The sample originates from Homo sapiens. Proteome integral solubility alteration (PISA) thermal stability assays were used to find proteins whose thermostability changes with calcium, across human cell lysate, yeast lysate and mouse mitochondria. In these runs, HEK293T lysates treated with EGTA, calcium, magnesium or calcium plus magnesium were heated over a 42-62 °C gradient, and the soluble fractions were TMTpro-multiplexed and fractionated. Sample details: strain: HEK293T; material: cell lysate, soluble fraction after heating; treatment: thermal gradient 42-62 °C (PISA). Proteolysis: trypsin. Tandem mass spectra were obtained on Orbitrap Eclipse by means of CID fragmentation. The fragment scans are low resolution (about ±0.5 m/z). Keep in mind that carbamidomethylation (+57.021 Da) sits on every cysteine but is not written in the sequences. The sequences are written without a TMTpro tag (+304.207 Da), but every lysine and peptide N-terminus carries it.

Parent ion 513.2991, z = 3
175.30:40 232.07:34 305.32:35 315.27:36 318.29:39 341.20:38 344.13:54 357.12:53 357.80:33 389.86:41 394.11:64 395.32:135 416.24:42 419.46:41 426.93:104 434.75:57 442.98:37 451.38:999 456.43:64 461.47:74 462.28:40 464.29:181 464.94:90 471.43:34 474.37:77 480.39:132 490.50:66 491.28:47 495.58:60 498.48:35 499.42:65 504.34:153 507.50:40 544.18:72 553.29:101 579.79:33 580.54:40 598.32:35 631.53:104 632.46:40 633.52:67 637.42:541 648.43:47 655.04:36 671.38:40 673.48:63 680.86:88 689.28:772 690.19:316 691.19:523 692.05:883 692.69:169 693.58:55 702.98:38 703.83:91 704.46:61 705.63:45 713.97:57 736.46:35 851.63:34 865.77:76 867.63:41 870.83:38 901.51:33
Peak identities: y1 +K at 451.38, y2 +E at 580.54, y3 +G at 637.42, y5 +VD at 851.63, b1 +R at 461.47, b5 at 901.51
What it could be:
  RPEVDGEK: secure, 98%
PTMs: only the fixed ones | Theoretical neutral mass: 1536.8757 Da | Intensity explained: 23% | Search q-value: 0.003 | Protein: Small ribosomal subunit protein bS1m (MRPS28, Q9Y2Q9) | Residues: 126-133 | Neutral mass: 1536.875 Da | Residues the ladder does not order: P2-E3, V4-D5